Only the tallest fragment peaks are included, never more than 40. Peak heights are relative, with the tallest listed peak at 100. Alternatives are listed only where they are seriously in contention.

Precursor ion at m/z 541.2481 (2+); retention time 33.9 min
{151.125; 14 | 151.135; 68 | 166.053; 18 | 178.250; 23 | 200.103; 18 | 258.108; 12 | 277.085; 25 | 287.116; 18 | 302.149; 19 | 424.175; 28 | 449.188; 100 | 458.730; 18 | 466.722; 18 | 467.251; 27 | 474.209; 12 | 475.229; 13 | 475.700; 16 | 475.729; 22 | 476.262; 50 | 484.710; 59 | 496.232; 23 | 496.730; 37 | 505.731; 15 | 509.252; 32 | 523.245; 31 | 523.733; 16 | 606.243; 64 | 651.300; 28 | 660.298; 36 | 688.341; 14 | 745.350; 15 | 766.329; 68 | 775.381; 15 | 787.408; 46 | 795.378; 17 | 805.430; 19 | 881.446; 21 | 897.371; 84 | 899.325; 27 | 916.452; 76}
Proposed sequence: ALMDQVHHM
Posterior probability: 0.99
Modified residues: none | Elemental formula: C45H72N14O13S2 | Calculated mass: 1080.4845 Da | Error: -2.6 ppm | Bond coverage: 8 of 8 | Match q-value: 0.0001 | Protein: S100P-binding protein (S100PBP, Q96BU1) | Residues: 349-357 | Species: Homo sapiens | Order taken from the database: none
Fragment matches: 287.116 y2; 424.175 y3; 449.188 y7 2+; 466.722 b8 2+; 496.730 y8-H2O 2+; 505.731 y8 2+; 523.245 y4; 651.300 y5; 766.329 y6; 795.378 b7; 897.371 y7
Looks chimeric with: LPQHPDVEM(+15.99) (2+), giving 166.053 y1; 476.262 b4; 606.243 y5; 688.341 b6; 787.408 b7; 916.452 b8

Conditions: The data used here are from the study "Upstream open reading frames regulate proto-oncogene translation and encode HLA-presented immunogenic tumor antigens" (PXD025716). The sample originates from Homo sapiens. Sample details: material: CD34-enriched hematopoietic progenitor cells from mobilized blood; clinical group: benign (no hematological malignancy); extract: HLA class I peptides (W6/32 immunoaffinity); method: nano-LC-MS/MS, Orbitrap Fusion Lumos, CID, positive. No protease step here; the peptides were measured undigested. Fragmentation type: CID.